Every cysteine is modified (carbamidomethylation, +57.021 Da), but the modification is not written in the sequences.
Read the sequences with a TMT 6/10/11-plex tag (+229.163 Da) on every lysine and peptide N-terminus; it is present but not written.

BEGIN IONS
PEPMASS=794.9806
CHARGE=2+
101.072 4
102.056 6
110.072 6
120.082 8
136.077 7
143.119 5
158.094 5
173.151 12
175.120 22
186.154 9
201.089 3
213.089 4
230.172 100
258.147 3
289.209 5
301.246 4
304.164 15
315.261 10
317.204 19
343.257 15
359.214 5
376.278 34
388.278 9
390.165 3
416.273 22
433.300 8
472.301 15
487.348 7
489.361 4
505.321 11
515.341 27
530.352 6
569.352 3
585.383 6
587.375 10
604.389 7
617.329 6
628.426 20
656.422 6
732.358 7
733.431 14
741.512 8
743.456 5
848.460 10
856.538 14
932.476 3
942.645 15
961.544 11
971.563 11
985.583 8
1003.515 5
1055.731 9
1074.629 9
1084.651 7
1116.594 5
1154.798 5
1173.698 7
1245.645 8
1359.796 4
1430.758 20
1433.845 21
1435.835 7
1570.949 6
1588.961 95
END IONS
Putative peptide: SVVLLDEVEK
Chance of being right: 99%
Chemical formula: C66[13C]8H127N13[15N]2O22
Mass error: -1.4 ppm
Matched intensity: 57%
Backbone bonds with an ion: 9 of 9
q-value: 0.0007
Observed mass: 1587.947 Da
Termini: one end was not made by the enzyme
Order not shown by the fragments: none
Fragment assignments: imm E 102.06, tag ion 230.17, a1 289.21, b1 317.20, y1 376.28, a2 388.28, b2 416.27, a3 487.35, y2 505.32, b3 515.34, y3 604.39, b4 628.43, y4 733.43, b5 741.51, y5 848.46, b6 856.54, y6 961.54, b7 985.58, y7 1074.63, b8 1084.65, y8 1173.70, prec 1588.96

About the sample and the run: The material is from Cupriavidus necator H16. Cells lysed in urea or heated over a 30–100 °C gradient then lysed; tryptic digestion, TMT-10plex labelling for thermal profiling; nano-LC C18, 300 min gradient; Q Exactive positive mode, top-12 DDA HCD; MaxQuant search. Recorded for this sample: strain: H16; material: cells. Protease for the digest: trypsin. What were the spectra measured on? Q Exactive. Multiply charged fragments may be listed at their singly charged m/z, since the data were charge-deconvoluted.